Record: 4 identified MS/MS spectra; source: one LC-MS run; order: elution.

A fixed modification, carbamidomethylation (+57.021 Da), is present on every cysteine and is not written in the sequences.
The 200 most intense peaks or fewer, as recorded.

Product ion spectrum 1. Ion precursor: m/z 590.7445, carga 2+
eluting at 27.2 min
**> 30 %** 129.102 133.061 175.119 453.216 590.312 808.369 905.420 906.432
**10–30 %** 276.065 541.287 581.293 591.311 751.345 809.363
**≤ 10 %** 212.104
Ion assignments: 175.119 (y1), 751.345 (y8), 808.369 (y9), 905.420 (y10), 453.216 (y10 2+), 276.065 (b2), 212.104 (int(PGG)), 906.432 (y10 isotope)
Peptide matches:
#1 DCPGGGGSNFGR: 90%

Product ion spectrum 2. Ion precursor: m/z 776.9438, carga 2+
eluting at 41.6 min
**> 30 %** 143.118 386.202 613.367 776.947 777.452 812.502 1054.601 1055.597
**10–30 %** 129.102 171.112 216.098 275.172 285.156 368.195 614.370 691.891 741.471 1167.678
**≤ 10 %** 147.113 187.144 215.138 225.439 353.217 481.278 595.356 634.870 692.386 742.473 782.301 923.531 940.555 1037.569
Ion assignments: 147.113 (y1), 275.172 (y3), 613.367 (y6), 741.471 (y7), 812.502 (y8), 940.555 (y9), 1054.601 (y10), 1167.678 (y11), 634.870 (y12 2+), 691.891 (y13 2+), 171.112 (b2), 285.156 (b3), 386.202 (b4), 1037.569 (b10), 129.102 (y1-H2O), 923.531 (y9-NH3), 368.195 (b4-H2O), 481.278 (b5-H2O), 143.118 (a2), 776.947 (prec 2+), 187.144 (int(TL-CO)), 215.138 (int(TL)), 216.098 (int(NT)), 614.370 (y6 isotope), 692.386 (y13 2+ isotope), 742.473 (y7 isotope), 777.452 (prec 2+ isotope), 1055.597 (y10 isotope)
Peptide matches:
#1 GINTLNQAKPLQGAK: 99%

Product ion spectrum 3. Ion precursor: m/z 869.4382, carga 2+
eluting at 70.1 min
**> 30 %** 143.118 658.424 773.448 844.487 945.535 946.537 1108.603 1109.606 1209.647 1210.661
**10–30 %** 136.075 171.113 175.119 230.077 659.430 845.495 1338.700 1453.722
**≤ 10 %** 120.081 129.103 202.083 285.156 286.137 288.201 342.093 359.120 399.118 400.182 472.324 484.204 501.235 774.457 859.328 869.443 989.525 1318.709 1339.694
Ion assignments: 175.119 (y1), 288.201 (y2), 472.324 (y4), 658.424 (y6), 773.448 (y7), 844.487 (y8), 945.535 (y9), 1108.603 (y10), 1209.647 (y11), 1338.700 (y12), 1453.722 (y13), 171.113 (b2), 285.156 (b3), 400.182 (b4), 143.118 (a2), 202.083 (int(ND-CO)), 230.077 (int(ND)), 359.120 (int(NDE)), 136.075 (Imm-Y), 659.430 (y6 isotope), 774.457 (y7 isotope), 845.495 (y8 isotope), 946.537 (y9 isotope), 1109.606 (y10 isotope), 1339.694 (y12 isotope)
Peptide matches:
#1 GLNDETYTADSVALIR: 99%

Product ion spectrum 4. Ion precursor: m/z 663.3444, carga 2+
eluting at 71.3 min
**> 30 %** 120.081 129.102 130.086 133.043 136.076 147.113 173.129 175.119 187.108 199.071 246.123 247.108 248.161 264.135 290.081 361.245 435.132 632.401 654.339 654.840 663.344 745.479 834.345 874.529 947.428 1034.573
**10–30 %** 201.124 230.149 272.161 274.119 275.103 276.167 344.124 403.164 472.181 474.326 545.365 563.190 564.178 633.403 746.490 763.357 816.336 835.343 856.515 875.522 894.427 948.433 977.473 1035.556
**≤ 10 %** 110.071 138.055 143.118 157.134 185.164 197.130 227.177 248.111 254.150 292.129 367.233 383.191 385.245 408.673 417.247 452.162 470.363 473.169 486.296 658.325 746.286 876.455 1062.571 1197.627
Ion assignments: 147.113 (y1), 248.161 (y2), 361.245 (y3), 474.326 (y4), 545.365 (y5), 632.401 (y6), 745.479 (y7), 874.529 (y8), 1034.573 (y9), 1197.627 (y10), 292.129 (b2), 452.162 (b3), 129.102 (y1-H2O), 130.086 (y1-NH3), 230.149 (y2-H2O), 856.515 (y8-H2O), 274.119 (b2-H2O), 275.103 (b2-NH3), 435.132 (b3-NH3), 563.190 (b4-H2O), 564.178 (b4-NH3), 834.345 (b7-H2O), 947.428 (b8-H2O), 264.135 (a2), 654.339 (prec-H2O 2+), 663.344 (prec 2+), 173.129 (int(LS-CO)), 201.124 (int(LS)), 227.177 (int(IL)), 254.150 (int(LSA-H2O)), 272.161 (int(LSA)), 290.081 (int(CE)), 385.245 (int(LSAI)), 403.164 (int(CEL)), 133.043 (Imm-C(cam)), 136.076 (Imm-Y), 633.403 (y6 isotope), 654.840 (prec-H2O 2+ isotope), 835.343 (b7-H2O isotope), 948.433 (b8-H2O isotope)
Peptide matches:
#1 QYCELSAILTK: 99%

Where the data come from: The sample under study is from Solanum lycopersicum. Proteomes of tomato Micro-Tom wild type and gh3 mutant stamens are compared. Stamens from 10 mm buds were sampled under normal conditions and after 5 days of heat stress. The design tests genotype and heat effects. Conditions of this sample: strain: Micro-Tom; material: stamens from 10 mm floral buds. The protease here was trypsin. Acquisition was done on Q Exactive.